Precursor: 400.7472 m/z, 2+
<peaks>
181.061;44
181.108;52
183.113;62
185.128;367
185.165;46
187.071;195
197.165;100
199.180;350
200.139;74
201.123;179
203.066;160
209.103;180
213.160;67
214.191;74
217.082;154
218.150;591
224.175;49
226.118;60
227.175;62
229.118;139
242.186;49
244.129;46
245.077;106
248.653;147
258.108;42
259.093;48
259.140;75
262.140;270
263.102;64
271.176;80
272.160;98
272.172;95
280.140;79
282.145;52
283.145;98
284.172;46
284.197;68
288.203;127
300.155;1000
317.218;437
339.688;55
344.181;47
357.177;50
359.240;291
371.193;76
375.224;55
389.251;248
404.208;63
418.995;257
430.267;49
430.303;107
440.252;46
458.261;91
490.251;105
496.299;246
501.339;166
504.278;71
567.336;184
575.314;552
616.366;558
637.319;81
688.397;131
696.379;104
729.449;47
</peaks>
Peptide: ALDAIVAK [99%]
Calculated monoisotopic mass: 799.4804 Da; Intensity explained: 39%; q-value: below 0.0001; Protein: Formate-dependent phosphoribosylglycinamide formyltransferase (purT, Q8KDJ0); Residues: 56-63
Explained peaks:
<peaks>
181.061;44 ?
181.108;52 ?
183.113;62 ?
185.128;367 b2
185.165;46 ?
187.071;195 ?
197.165;100 ?
199.180;350 ?
200.139;74 y2-H2O
201.123;179 y2-NH3
203.066;160 ?
209.103;180 ?
213.160;67 ?
214.191;74 ?
217.082;154 ?
218.150;591 y2
224.175;49 ?
226.118;60 ?
227.175;62 ?
229.118;139 ?
242.186;49 ?
244.129;46 ?
245.077;106 ?
248.653;147 ?
258.108;42 ?
259.093;48 ?
259.140;75 ?
262.140;270 ?
263.102;64 ?
271.176;80 ?
272.160;98 a3
272.172;95 ?
280.140;79 ?
282.145;52 b3-H2O
283.145;98 ?
284.172;46 ?
284.197;68 AIV internal
288.203;127 ?
300.155;1000 b3
317.218;437 y3
339.688;55 ?
344.181;47 ?
357.177;50 ?
359.240;291 ?
371.193;76 b4
375.224;55 ?
389.251;248 ?
404.208;63 ?
418.995;257 ?
430.267;49 ?
430.303;107 y4
440.252;46 ?
458.261;91 ?
490.251;105 ?
496.299;246 ?
501.339;166 y5
504.278;71 ?
567.336;184 ?
575.314;552 ?
616.366;558 y6
637.319;81 ?
688.397;131 ?
696.379;104 ?
729.449;47 y7
</peaks>
Likely interfering peptide: KISELSDEEAHAIR/4 at m/z 400.21, with b2 242.186, y2 288.203, y3 359.240, b4 458.261, y4 496.299, y5 567.336, y6 696.379

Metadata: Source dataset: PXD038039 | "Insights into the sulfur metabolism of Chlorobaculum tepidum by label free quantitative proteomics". The sample material stems from Chlorobaculum tepidum TLS. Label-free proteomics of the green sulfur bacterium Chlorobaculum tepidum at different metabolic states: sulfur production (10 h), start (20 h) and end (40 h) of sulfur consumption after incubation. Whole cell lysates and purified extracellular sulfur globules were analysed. Sample conditions: material: whole cell lysate; time: 20 hours post incubation. The peptides result from digestion with trypsin. Dissociation method: HCD.